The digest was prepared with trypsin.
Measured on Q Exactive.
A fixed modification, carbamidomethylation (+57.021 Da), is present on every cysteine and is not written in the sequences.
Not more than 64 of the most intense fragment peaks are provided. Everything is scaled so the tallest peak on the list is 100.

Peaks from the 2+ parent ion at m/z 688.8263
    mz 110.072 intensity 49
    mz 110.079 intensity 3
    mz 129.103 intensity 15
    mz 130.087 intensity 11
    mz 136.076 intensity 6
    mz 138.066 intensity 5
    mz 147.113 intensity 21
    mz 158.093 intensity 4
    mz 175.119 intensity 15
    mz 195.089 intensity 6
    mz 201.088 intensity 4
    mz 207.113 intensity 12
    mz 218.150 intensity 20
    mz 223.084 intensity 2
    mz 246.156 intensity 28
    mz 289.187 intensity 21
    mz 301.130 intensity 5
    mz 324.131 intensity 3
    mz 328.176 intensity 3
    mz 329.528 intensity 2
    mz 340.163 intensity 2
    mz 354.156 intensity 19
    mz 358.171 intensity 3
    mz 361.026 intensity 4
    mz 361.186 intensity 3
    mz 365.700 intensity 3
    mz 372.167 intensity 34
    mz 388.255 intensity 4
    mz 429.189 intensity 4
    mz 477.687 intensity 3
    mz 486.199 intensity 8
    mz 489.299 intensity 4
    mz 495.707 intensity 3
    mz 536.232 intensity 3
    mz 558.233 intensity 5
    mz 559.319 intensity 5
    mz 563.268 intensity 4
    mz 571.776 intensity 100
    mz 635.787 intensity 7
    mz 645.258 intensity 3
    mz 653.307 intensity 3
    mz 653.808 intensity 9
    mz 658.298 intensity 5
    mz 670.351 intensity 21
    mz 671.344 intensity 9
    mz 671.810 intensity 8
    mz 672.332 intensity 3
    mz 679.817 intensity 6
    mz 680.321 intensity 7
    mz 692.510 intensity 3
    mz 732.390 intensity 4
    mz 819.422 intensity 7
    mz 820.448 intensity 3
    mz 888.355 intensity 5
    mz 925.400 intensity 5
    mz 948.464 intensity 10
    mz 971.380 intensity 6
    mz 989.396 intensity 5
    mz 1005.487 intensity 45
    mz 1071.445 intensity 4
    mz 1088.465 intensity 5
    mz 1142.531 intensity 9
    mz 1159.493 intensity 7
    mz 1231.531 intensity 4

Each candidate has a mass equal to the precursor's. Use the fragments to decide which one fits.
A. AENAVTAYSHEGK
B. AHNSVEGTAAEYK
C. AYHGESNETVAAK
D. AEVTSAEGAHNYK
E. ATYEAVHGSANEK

Best fit: C
Matched b and y ions per candidate: 3 for A, 2 for B, 19 for C, 3 for D and 3 for E.

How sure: 0.99
Explained peaks: y11++ at 571.776 | immonium H at 110.072 | y10 at 1005.487 | b3 at 372.167 | y3 at 289.187 | y1 at 147.113 | y2 at 218.150 | b3-H2O at 354.156 | y1-H2O at 129.103 | a2 at 207.113 | y1-NH3 at 130.087 | y9 at 948.464 | b9-H2O++ at 486.199 | precursor-H2O++ iso1 at 680.321 | y8 at 819.422 | b11 at 1159.493 | int. HG at 195.089 | precursor-H2O++ at 679.817 | immonium Y at 136.076 | b9-H2O at 971.380 | b5 at 558.233 | b10 at 1088.465 | int. YH at 301.130 | b9 at 989.396 | b8 at 888.355 | y4 at 388.255 | y11-NH3++ at 563.268 | b4 at 429.189 | b10-NH3 at 1071.445 | y5 at 489.299 | y7 at 732.390 | y12++ at 653.307 | b6 at 645.258 | int. HGE at 324.131